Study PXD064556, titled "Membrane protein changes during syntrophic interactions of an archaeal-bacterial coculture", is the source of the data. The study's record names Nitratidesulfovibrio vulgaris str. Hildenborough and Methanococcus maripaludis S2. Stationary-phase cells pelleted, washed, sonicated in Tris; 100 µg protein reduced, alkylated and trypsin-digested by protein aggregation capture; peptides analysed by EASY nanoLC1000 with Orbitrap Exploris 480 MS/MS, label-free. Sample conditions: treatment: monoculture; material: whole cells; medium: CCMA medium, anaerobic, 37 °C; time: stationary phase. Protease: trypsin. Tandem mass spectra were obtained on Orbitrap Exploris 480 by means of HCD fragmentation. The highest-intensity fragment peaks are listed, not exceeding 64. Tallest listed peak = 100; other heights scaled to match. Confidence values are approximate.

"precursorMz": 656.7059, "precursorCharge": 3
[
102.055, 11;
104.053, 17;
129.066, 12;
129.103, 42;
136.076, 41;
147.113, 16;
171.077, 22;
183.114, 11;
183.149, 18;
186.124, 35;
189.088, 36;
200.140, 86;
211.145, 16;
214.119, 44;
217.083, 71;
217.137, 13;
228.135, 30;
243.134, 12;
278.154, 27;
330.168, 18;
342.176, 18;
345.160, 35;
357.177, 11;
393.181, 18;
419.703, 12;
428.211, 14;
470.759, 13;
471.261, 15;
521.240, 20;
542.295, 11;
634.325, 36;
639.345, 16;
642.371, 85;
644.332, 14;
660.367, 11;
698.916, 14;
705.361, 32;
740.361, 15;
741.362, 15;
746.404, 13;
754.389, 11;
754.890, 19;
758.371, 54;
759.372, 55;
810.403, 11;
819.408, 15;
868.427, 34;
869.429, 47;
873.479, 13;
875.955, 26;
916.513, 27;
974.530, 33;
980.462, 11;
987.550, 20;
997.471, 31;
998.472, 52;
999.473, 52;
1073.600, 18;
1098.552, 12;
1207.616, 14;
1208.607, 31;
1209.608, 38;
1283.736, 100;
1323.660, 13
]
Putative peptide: NINVMIPLVTNVDEIRK
Estimated probability: 0.99
Elemental formula: C86H150N24O26S
Calculated mass: 1967.0874 Da
Precursor mass error: +4.3 ppm
Intensity explained: 31%
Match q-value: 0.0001
Protein match: Phosphoenolpyruvate synthase (ppsA, Q6LY97)
Location: 596-612
Species: Methanococcus maripaludis
Precursor neutral mass: 1967.096 Da
Peak assignments: imm. E (102.055), imm. M (104.053), y1-H2O (129.103), y1 (147.113), a2 (200.140), b2 (228.135), b3 (342.176), int NVM (345.160), y11 2+ (642.371), y5 (660.367), y12 2+ (698.916), y7 (873.479), y8 (974.530), y9 (1073.600), y11 (1283.736)
Another precursor seems to contribute: TDLEGKNPLEYALQDMK, 3+, precursor 655.66. Ions: b2 (217.083), y2 (278.154), b3 (330.168), y3 (393.181), y4 (521.240), y5 (634.325), y6 (705.361), b7 (758.371), y7 (868.427), y8 (997.471)